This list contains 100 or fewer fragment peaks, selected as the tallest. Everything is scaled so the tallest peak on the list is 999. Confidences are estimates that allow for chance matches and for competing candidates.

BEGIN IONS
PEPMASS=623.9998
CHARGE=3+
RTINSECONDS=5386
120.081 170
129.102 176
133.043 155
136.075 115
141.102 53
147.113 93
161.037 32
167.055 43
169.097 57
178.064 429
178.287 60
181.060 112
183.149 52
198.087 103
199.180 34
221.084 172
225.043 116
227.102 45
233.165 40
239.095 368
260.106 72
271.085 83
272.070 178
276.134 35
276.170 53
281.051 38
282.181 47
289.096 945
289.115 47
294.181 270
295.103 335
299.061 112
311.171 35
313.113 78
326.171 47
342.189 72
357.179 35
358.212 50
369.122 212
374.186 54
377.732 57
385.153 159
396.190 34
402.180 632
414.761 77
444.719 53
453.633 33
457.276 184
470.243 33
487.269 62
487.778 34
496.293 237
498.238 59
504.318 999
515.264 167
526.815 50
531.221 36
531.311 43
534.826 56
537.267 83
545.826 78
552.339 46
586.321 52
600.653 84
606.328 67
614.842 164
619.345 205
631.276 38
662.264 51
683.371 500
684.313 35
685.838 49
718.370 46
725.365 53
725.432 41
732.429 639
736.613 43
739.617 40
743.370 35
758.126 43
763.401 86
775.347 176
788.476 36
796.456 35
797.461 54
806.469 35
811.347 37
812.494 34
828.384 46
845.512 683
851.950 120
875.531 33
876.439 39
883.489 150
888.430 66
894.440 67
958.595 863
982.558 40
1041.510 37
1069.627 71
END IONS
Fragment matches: y7 (683.371) | y5 (457.276) | y1-H2O (129.102) | b7 (775.347) | imm. C(cam) (133.043) | y9 (883.489) | y1 (147.113) | y7^2 (342.189) | b8 (888.430) | y6 (586.321) | b6 (662.264) | y10 (982.558) | b5 (531.221) | y8 (796.456)
Top candidate: AC(+57.02)EGLMLLVSLPEPAAAK, probability 90%
Error: +1.9 ppm
Intensity explained: 13%
Cleavages seen: 10 of 17
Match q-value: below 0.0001
Taxon: Homo sapiens

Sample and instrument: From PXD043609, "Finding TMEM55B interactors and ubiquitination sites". This one is from Homo sapiens. Conditions of this sample: strain: U2OS; material: cells; genotype: overexpression of TMEM55B-GFP; extract: GFP immunoprecipitation, gel bands. Digestion of the proteins employed trypsin. Measured on Orbitrap Fusion Lumos (HCD).